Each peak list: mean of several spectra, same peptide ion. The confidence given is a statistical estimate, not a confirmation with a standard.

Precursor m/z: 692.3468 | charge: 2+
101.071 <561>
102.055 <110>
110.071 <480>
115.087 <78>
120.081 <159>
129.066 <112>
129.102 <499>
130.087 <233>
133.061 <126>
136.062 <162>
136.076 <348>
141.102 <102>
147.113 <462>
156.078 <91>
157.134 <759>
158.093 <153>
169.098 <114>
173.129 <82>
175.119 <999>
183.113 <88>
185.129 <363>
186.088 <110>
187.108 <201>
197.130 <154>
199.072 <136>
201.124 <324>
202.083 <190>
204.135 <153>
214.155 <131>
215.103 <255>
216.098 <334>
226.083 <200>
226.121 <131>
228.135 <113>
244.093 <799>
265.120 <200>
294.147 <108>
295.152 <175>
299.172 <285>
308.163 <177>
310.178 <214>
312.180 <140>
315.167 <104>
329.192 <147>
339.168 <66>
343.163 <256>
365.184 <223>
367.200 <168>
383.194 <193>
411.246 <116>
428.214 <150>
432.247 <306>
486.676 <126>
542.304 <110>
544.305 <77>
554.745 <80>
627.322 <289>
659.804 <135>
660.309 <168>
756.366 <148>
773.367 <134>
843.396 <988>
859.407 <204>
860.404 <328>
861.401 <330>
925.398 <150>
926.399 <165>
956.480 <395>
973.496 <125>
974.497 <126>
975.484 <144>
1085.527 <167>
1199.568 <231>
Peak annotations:
ion	m/z
imm E	102.055
imm H	110.071
a2	157.134
y1-NH3	158.093
y1	175.119
b2	185.129
y2-NH3	295.152
b3	299.172
y2	312.180
y3	411.246
b4	428.214
y5	627.322
y6	756.366
y7	843.396
y8	956.480
y9	1085.527
y10	1199.568
Hits:
* AINEISESEVHR (prob. 99%)
Modified residues: none
Calculated mass: 1382.6790 Da
Intensity explained: 35%
Source protein: Uncharacterized protein YodD (yodD, P64519)

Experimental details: In terms of species, the sample is from Escherichia coli. Fragmentation method: HCD.